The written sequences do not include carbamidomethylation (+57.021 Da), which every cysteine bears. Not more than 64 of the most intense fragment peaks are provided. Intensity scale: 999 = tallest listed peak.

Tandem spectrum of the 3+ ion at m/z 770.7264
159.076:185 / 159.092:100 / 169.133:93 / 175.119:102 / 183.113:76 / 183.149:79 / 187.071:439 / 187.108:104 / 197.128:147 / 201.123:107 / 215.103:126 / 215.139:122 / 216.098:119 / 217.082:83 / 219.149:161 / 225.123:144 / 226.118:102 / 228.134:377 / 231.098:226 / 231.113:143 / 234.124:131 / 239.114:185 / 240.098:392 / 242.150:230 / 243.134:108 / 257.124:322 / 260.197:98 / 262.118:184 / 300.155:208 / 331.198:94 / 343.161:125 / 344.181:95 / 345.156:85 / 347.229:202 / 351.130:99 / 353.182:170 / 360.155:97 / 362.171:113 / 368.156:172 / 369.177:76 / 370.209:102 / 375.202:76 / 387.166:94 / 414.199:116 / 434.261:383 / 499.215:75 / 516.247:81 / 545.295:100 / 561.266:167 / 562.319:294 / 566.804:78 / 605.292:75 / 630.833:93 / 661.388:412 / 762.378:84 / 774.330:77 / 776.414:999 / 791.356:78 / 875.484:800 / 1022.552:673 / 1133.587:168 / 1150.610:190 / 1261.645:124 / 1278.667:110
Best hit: GELNFTELQQQFVDVQSSIK (prob. 0.99)
Theoretical neutral mass: 2309.1539 Da
Mass error: +1.5 ppm
Matched intensity: 77%
Source protein: Exported protein (VSAL_I1697, B6EMJ6)
Protein's organism: Aliivibrio salmonicida
Stretches of unproven order: G1-E2, T6-E7, L8-Q9, I19-K20
Interpreted peaks:
159.076:185 [a2] / 159.092:100 [?] / 169.133:93 [?] / 175.119:102 [?] / 183.113:76 [int. SI-H2O] / 183.149:79 [?] / 187.071:439 [b2] / 187.108:104 [int. VD-CO] / 197.128:147 [?] / 201.123:107 [int. SI] / 215.103:126 [int. VD] / 215.139:122 [int. EL-CO] / 216.098:119 [int. QS] / 217.082:83 [?] / 219.149:161 [?] / 225.123:144 [int. EL-H2O] / 226.118:102 [?] / 228.134:377 [int. LN] / 231.098:226 [int. TE] / 231.113:143 [?] / 234.124:131 [int. NF-CO] / 239.114:185 [?] / 240.098:392 [?] / 242.150:230 [int. LQ] / 243.134:108 [int. EL] / 257.124:322 [int. QQ] / 260.197:98 [y2] / 262.118:184 [int. NF] / 300.155:208 [b3] / 331.198:94 [y6^2] / 343.161:125 [int. DVQ] / 344.181:95 [int. TEL] / 345.156:85 [?] / 347.229:202 [y3] / 351.130:99 [?] / 353.182:170 [?] / 360.155:97 [?] / 362.171:113 [int. FVD] / 368.156:172 [?] / 369.177:76 [?] / 370.209:102 [int. LQQ] / 375.202:76 [int. LNF] / 387.166:94 [?] / 414.199:116 [b4] / 434.261:383 [y4] / 499.215:75 [?] / 516.247:81 [?] / 545.295:100 [y5-NH3] / 561.266:167 [b5] / 562.319:294 [y5] / 566.804:78 [y10-H2O^2] / 605.292:75 [?] / 630.833:93 [y11-H2O^2] / 661.388:412 [y6] / 762.378:84 [?] / 774.330:77 [b7-NH3] / 776.414:999 [y7] / 791.356:78 [b7] / 875.484:800 [y8] / 1022.552:673 [y9] / 1133.587:168 [y10-NH3] / 1150.610:190 [y10] / 1261.645:124 [y11-NH3] / 1278.667:110 [y11]

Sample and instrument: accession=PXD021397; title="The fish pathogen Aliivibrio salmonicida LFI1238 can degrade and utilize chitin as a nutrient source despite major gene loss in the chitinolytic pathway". Source organism: Aliivibrio salmonicida LFI1238. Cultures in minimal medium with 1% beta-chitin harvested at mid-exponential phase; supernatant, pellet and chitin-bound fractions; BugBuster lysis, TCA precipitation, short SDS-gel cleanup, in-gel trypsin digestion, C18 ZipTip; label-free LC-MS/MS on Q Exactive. Sample details: strain: LFI1238; medium: minimal medium with 1% beta-chitin as sole carbon source; time: mid-exponential phase. Protease used: trypsin. MS2 spectra: HCD, acquired on Q Exactive.